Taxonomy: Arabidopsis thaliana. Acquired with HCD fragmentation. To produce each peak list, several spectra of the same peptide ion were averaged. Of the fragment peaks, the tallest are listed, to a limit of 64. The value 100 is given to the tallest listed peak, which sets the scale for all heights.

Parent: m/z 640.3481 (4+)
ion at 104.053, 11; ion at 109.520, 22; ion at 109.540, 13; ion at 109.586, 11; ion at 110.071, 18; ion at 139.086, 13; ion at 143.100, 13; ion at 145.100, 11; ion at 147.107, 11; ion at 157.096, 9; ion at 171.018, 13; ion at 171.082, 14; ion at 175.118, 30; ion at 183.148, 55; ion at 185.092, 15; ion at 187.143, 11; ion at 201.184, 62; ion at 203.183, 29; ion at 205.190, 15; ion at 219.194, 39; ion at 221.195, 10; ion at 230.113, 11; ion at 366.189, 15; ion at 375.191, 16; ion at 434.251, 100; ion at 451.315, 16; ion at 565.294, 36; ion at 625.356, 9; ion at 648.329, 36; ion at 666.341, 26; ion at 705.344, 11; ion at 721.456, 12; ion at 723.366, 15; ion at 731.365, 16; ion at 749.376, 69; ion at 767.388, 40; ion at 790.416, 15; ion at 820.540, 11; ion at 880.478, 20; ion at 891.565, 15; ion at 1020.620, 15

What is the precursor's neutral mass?
2557.363 Da = 4 × (m/z − 1.00728).

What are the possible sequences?
[iTRAQ8plex]-EMTTIVGDGTTQEAVNK[iTRAQ8plex]R
Reliability: confident, 99%

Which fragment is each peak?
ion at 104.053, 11 M immonium; ion at 109.520, 22 unassigned; ion at 109.540, 13 unassigned; ion at 109.586, 11 unassigned; ion at 110.071, 18 unassigned; ion at 139.086, 13 unassigned; ion at 143.100, 13 unassigned; ion at 145.100, 11 unassigned; ion at 147.107, 11 unassigned; ion at 157.096, 9 internal VG; ion at 171.018, 13 unassigned; ion at 171.082, 14 unassigned; ion at 175.118, 30 y1; ion at 183.148, 55 unassigned; ion at 185.092, 15 unassigned; ion at 187.143, 11 unassigned; ion at 201.184, 62 unassigned; ion at 203.183, 29 unassigned; ion at 205.190, 15 unassigned; ion at 219.194, 39 unassigned; ion at 221.195, 10 unassigned; ion at 230.113, 11 internal TQ; ion at 366.189, 15 unassigned; ion at 375.191, 16 unassigned; ion at 434.251, 100 b1; ion at 451.315, 16 unassigned; ion at 565.294, 36 b2; ion at 625.356, 9 y8^2+; ion at 648.329, 36 b3-H2O; ion at 666.341, 26 b3; ion at 705.344, 11 unassigned; ion at 721.456, 12 y3; ion at 723.366, 15 unassigned; ion at 731.365, 16 unassigned; ion at 749.376, 69 b4-H2O; ion at 767.388, 40 b4; ion at 790.416, 15 y12^2+; ion at 820.540, 11 y4; ion at 880.478, 20 b5; ion at 891.565, 15 y5; ion at 1020.620, 15 y6

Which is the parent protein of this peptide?
Chaperonin 60 subunit beta 2, chloroplastic (CPN60B2, Q9LJE4), residues 378 to 395.